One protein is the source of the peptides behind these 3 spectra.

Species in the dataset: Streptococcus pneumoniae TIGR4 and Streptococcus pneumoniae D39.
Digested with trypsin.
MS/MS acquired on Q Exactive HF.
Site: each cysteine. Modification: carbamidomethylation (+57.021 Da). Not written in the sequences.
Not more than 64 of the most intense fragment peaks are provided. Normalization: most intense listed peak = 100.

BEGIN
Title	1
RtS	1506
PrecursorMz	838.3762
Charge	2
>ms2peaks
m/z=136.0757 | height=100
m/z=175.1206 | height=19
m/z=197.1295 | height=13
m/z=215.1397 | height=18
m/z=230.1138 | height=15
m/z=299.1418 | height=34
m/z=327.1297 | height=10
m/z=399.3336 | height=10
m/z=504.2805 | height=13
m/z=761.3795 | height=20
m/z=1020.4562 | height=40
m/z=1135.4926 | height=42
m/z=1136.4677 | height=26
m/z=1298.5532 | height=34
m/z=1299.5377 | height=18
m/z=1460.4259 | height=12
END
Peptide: LTYYDGSDQESLER
Reliability: 99%
Lower-ranked matches: nothing close
Peak labels:
mz,ion
136.08,immonium Y
175.12,y_1
197.13,b_2-H2O
215.14,b_2
504.28,y_4
761.38,y_6
1020.46,y_9
1135.49,y_10
1298.55,y_11

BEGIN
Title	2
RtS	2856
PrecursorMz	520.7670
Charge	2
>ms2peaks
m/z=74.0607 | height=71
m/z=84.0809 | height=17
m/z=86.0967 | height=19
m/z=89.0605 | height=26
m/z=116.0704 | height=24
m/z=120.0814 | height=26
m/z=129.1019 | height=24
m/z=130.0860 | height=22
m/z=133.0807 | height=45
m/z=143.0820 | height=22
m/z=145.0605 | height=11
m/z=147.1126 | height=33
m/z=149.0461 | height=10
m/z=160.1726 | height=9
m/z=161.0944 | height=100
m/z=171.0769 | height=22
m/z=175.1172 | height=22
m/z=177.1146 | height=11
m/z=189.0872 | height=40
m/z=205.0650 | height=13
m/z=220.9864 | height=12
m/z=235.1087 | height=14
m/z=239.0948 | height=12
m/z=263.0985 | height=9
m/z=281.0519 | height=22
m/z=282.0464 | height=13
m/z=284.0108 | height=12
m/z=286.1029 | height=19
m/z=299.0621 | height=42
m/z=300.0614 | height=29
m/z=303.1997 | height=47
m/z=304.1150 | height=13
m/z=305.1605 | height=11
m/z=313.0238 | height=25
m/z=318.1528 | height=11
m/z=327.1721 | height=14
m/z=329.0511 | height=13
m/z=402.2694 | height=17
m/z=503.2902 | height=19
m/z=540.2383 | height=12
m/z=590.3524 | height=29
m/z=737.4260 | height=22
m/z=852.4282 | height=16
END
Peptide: TSDFSTVGVK
Reliability: 99%
Lower-ranked matches: nothing close
Peak labels:
mz,ion
74.06,a_1
84.08,immonium K-NH3
120.08,immonium F
129.10,y_1-H2O
130.09,y_1-NH3
147.11,y_1
161.09,a_2
171.08,b_2-H2O
189.09,b_2
235.11,internal FS
286.10,b_3-H2O
303.20,y_3
304.12,b_3
402.27,y_4
590.35,y_6
737.43,y_7

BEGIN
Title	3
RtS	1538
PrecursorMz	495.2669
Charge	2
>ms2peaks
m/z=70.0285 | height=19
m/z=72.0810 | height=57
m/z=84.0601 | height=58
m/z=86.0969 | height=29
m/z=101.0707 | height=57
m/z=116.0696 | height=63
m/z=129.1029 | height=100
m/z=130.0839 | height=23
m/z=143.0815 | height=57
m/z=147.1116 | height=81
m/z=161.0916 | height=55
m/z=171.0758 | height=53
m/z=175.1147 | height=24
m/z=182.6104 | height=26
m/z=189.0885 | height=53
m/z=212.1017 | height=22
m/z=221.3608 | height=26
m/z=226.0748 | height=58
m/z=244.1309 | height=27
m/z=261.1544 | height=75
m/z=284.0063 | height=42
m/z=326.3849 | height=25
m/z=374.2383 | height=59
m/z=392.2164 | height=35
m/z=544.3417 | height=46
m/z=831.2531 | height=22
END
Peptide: STQEAVLNK
Reliability: 99%
Lower-ranked matches: nothing close
Peak labels:
mz,ion
72.08,immonium V
86.10,immonium L/I
101.07,immonium Q
129.10,y_1-H2O
130.08,y_1-NH3
147.11,y_1
161.09,a_2
171.08,b_2-H2O
189.09,b_2
244.13,y_2-NH3
261.15,y_2
374.24,y_3
392.22,y_7-H2O 2+
544.34,y_5

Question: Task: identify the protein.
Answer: Oligopeptide-binding protein AliB (aliB, P0A4G0, Streptococcus pneumoniae).

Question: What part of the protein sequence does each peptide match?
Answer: TSDFSTVGVK (152-161), LTYYDGSDQESLER (249-262), STQEAVLNK (326-334).

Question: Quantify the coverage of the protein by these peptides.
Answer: 5% of the sequence (33 out of 652 residues).